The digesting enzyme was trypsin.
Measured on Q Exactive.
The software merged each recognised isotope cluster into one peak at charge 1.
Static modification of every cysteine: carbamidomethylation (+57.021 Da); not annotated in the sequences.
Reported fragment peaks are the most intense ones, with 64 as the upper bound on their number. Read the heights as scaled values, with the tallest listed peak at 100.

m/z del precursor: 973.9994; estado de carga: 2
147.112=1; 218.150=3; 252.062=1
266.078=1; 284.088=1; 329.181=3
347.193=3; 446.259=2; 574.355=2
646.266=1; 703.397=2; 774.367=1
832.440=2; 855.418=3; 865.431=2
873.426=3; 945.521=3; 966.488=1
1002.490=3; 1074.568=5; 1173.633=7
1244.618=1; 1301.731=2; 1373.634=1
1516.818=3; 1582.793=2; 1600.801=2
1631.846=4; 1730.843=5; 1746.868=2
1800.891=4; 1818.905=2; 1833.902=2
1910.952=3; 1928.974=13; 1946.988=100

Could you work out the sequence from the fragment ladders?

In neutral form, the 2+ precursor at m/z 973.9994 has a mass of 1945.984 Da.

y ladder, starting at 19.018 for water plus a proton, read from the C-terminus:
y1 147.112: +128.094 = K
y2 218.150: +71.038 = A
y3 347.193: +129.043 = E
y4 446.259: +99.066 = V
y5 574.355: +128.096 = K
y6 703.397: +129.042 = E
y7 832.440: +129.043 = E
y8 945.521: +113.081 = L/I
y9 1074.568: +129.047 = E
y10 1173.633: +99.065 = V
y11 1301.731: +128.098 = K
y13 1516.818: +215.087 = maybe N + T, or Q + S; order not shown
y14 1631.846: +115.028 = D
y15 1746.868: +115.022 = D
y16 1833.902: +87.034 = S
Last y ion to MH+: 113.09 = L/I

From a start of one proton (1.007), the b ions read from the N-terminal end:
b(n) 646.266: +645.259 = a gap (residues unknown)
b(n) 774.367: +128.101 = K
b(n) 873.426: +99.059 = V
b(n) 1373.634: +500.208 = a gap (residues unknown)
b(n) 1600.801: +227.167 = maybe K + V; order not shown
b(n) 1800.891: +200.090 = maybe A + E; order not shown
Last b ion to MH+ minus water: 128.09 = K

These steps get as far as LSDD[215.087]KVELEEKVEAK, leaving the gaps open. Any L could be I.

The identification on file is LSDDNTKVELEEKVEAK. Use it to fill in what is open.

215.087: NT, 215.091 by calculation
Peptide mass: 1945.984 Da (calculated).

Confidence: firm, 99%
Fragment annotation:
ion	m/z
precursor	1946.988
y10	1173.633
y9	1074.568
b16	1800.891
y14	1631.846
y2	218.150
y3-H2O	329.181
y3	347.193
y13	1516.818
b8	873.426
b8-H2O	855.418
y8	945.521
b15++	865.431
y15	1746.868
y7	832.440
y11	1301.731
y4	446.259
y5	574.355
b14-H2O	1582.793
y16	1833.902
b14	1600.801
y6	703.397
b7	774.367
y1	147.112
b12	1373.634
b6	646.266